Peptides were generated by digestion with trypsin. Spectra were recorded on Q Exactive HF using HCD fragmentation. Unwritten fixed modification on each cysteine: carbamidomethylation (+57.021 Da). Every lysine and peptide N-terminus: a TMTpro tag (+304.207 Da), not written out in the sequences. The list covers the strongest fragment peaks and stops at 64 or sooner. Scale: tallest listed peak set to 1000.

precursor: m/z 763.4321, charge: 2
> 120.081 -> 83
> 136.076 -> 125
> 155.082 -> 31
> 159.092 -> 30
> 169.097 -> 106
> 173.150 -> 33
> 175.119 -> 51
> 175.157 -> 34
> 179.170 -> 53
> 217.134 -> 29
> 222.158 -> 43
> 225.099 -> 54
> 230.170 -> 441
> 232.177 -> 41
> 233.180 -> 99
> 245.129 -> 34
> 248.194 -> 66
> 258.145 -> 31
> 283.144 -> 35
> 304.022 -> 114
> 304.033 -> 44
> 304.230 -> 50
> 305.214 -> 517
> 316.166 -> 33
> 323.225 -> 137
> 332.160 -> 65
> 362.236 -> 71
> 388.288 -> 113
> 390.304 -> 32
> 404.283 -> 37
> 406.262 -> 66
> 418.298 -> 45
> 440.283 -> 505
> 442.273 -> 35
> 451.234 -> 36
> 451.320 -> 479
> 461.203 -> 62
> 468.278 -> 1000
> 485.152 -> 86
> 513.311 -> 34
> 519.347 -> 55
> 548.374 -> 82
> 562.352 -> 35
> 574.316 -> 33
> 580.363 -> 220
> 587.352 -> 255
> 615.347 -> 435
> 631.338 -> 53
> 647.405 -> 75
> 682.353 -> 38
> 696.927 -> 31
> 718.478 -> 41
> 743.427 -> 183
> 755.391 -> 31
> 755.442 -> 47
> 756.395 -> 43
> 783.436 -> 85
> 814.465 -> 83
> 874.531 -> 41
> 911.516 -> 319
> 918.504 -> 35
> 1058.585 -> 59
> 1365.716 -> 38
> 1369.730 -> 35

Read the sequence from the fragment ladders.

The precursor, m/z 763.4321 with charge state 2+, has neutral mass 1524.850 Da.

In the y series, reading runs from the C-terminus and begins at water plus a proton (19.018):
y1 451.320: +432.302 = K(+304.21)
y2 580.363: +129.043 = E
y3 743.427: +163.064 = Y
y4 814.465: +71.038 = A
y5 911.516: +97.051 = P
y6 1058.585: +147.069 = F
Last y -> MH+ (whole peptide): 467.27 = Y with the terminal +304.21

b series, N-terminal end first, starting from the mass of a proton (1.007):
b1 468.278: +467.271 = Y with the terminal +304.21
b2 615.347: +147.069 = F
b4 783.436: +168.089 = possibly A + P (order not shown)
Delta (MH+ - H2O - last b): 724.41 = a stretch that the mass alone does not identify

The peptide assignment is YFPAYEK, for which the calculated mass is 1524.847 Da.

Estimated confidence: 0.99
Ions assigned: y1 +K 451.32 | y2 +E 580.36 | y3 +Y 743.43 | y4 +A 814.47 | y5 +P 911.52 | y6 +F 1058.59 | b1 +Y 468.28 | b2 +F 615.35 | b4 +PA 783.44 | y2-H2O 562.35 | a1 440.28 | a2 587.35 | a4 755.44 | int PA 169.10 | int FP-CO 217.13 | int FP 245.13 | int FPA 316.17 | int PAY 332.16 | int PAYE 461.20 | Imm-F 120.08 | Imm-Y 136.08 | cleaved tag 305.21